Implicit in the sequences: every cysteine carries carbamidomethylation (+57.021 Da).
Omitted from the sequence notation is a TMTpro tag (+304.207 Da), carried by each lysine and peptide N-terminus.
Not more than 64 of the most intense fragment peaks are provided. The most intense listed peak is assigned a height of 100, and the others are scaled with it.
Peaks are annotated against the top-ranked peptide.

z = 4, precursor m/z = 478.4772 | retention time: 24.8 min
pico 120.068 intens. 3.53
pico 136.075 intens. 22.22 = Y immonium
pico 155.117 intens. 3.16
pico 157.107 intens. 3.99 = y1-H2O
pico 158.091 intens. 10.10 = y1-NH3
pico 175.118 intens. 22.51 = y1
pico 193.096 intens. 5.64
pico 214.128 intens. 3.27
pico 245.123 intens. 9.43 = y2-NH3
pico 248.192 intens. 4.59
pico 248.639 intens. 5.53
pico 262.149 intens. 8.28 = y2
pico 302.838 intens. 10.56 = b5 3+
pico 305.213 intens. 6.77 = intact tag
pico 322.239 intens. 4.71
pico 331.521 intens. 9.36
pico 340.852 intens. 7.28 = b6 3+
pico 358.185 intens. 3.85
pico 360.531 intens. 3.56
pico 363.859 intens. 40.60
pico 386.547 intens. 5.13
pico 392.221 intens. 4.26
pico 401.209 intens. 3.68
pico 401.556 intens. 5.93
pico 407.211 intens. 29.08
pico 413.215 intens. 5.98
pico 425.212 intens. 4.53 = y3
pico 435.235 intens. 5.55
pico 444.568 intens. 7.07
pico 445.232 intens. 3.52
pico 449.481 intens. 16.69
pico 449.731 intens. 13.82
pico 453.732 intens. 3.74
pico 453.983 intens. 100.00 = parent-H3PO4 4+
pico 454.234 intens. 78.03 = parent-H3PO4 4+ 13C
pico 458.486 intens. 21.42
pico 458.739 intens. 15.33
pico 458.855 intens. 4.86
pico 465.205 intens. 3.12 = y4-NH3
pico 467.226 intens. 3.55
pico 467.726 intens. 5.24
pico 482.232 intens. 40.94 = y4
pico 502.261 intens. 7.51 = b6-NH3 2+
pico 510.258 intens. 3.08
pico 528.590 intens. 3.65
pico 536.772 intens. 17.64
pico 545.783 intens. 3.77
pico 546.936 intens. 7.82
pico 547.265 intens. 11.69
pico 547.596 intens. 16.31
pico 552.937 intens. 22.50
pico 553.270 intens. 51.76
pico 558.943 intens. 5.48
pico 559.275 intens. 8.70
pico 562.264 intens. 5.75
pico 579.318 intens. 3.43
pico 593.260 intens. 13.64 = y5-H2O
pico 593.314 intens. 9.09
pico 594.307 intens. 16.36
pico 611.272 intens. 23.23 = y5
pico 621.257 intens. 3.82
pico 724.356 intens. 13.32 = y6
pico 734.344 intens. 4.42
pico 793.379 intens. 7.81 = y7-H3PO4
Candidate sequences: {"SSDRRNS[+79.9663]LEGYSR": "85%", "S[+79.9663]SDRRNSLEGYSR": "10%"}
Localization is not certain.
PTMs: phosphorylation on S7
Precursor mass error: -8.9 ppm
Bond coverage: 8 of 12
Neutral mass: 1909.880 Da

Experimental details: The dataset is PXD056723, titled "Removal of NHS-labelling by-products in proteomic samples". Species in the dataset: Homo sapiens and Bos taurus. The study develops a post-labelling treatment to reverse over-labelling of serine, threonine and tyrosine residues by NHS-ester isobaric (TMT) reagents, aiming to improve identification and quantitation. A BSA/casein digest was treated with methanol, ammonium hydroxide, hydroxylamine or methylamine, and TMTpro-labelled Expi293 human cell peptides were quenched with Tris, hydroxylamine or methylamine, then pooled and phospho-enriched to test compatibility with phosphopeptides. Cleaved with trypsin. Acquisition details: instrument Orbitrap Ascend, fragmentation HCD.